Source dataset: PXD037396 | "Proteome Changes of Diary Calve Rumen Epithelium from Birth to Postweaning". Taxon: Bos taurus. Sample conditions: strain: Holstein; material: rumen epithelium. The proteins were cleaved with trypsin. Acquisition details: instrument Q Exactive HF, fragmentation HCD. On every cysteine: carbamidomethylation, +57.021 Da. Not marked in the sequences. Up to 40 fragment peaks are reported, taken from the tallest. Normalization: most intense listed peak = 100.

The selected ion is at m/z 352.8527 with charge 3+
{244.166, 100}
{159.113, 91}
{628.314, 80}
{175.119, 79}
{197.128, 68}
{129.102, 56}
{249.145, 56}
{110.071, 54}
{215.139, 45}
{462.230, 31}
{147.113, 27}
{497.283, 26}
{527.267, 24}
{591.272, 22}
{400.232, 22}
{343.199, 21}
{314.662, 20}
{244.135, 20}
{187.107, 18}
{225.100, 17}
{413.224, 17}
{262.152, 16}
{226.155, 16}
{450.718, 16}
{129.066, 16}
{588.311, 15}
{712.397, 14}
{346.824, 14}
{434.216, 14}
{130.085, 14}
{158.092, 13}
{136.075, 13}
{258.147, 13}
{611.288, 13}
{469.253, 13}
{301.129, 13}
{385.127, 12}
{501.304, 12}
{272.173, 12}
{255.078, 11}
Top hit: EISVTNTHR
How sure: 0.99
Modifications: none
Molecular formula: C43H73N15O16
Calculated mass: 1055.5360 Da
Matched intensity: 30%
Measured neutral mass: 1055.536 Da
Residues the ladder does not order: E1-V4, T7-H8
Peaks accounted for: 628.314: y(5); 175.119: y(1); 110.071: imm(H); 215.139: a(2); 527.267: y(4); 314.662: y(5)²⁺; 413.224: y(3); 158.092: y(1)-NH3; 611.288: y(5)-NH3